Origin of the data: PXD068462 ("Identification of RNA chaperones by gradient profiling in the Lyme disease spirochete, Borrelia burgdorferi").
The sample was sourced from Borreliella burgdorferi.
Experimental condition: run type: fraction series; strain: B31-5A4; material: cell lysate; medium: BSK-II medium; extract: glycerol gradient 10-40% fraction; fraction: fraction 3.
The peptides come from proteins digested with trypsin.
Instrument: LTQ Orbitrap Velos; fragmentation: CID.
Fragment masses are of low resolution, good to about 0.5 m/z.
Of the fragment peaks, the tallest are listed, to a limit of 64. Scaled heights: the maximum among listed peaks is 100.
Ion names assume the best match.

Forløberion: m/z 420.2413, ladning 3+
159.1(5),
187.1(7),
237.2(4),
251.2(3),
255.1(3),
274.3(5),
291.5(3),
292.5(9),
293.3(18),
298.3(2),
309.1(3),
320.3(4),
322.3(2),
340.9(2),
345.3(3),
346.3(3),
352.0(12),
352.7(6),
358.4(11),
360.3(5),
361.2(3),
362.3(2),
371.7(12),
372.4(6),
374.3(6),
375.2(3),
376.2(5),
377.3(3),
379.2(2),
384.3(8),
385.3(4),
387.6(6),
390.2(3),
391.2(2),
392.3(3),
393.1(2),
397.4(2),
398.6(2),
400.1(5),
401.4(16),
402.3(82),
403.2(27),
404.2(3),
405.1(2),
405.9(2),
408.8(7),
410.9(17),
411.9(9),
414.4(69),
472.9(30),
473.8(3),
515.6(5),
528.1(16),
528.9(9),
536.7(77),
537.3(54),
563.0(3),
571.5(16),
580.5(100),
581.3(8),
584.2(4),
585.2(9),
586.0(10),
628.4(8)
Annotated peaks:
ion	m/z
y(3)	345.3
y(7)^2	371.7
y(9)^2	472.9
y(10)^2	536.7
y(10)^3	358.4
y(11)^2	580.5
b(2)	187.1
b(4)	402.3
b(8)^2	401.4
y(11)-H2O^2	571.5
p-H2O^3	414.4
b(4) isotope	403.2
Match: VSQSDVGKIIGR
Conf.: 0.98
Not ruled out: none in contention
Formula: C53H95N17O18 | Mass error: -1.6 ppm | Protein: RNA-binding protein KhpA (khpA, O51639) | Residues: 42-53 | Protein's organism: Borreliella burgdorferi | Observed mass: 1257.702 Da | Order not fixed by the main ion series: V6-K8, I10-R12